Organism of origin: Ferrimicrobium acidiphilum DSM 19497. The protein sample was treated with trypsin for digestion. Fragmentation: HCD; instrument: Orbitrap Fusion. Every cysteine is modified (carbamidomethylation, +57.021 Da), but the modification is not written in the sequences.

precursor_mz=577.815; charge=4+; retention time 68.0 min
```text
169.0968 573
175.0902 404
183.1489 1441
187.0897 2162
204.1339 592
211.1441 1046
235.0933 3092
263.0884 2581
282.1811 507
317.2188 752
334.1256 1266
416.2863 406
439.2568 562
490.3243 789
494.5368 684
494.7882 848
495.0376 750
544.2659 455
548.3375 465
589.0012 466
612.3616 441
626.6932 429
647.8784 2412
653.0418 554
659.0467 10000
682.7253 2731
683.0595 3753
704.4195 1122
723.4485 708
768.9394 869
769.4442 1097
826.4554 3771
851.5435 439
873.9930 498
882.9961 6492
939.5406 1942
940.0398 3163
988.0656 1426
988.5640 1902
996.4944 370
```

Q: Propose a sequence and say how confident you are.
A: MMAPILDEIAEDKKGHLVIGK [very high, 99%]

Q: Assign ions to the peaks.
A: 169.0968 (int(AP)) | 183.1489 (int(PI-CO)) | 204.1339 (y(2)) | 211.1441 (int(PI)) | 235.0933 (a(2)) | 263.0884 (b(2)) | 282.1811 (int(API)) | 317.2188 (y(3)) | 334.1256 (b(3)) | 416.2863 (y(4)) | 439.2568 (int(PILD)) | 490.3243 (y(9)++) | 494.5368 (y(18)++++) | 494.7882 (y(18)++++ 13C) | 495.0376 (y(18)++++ 13C2) | 544.2659 (b(5)) | 589.0012 (y(16)+++) | 612.3616 (y(11)++) | 626.6932 (y(17)+++) | 647.8784 (y(12)++) | 659.0467 (y(18)+++) | 682.7253 (y(19)+++) | 683.0595 (y(19)+++ 13C) | 704.4195 (y(13)++) | 723.4485 (y(7)) | 768.9394 (y(14)++) | 769.4442 (y(14)++ 13C) | 826.4554 (y(15)++) | 851.5435 (y(8)) | 873.9930 (y(16)-H2O++) | 882.9961 (y(16)++) | 939.5406 (y(17)++) | 940.0398 (y(17)++ 13C) | 988.0656 (y(18)++) | 988.5640 (y(18)++ 13C) | 996.4944 (b(9)-H2O)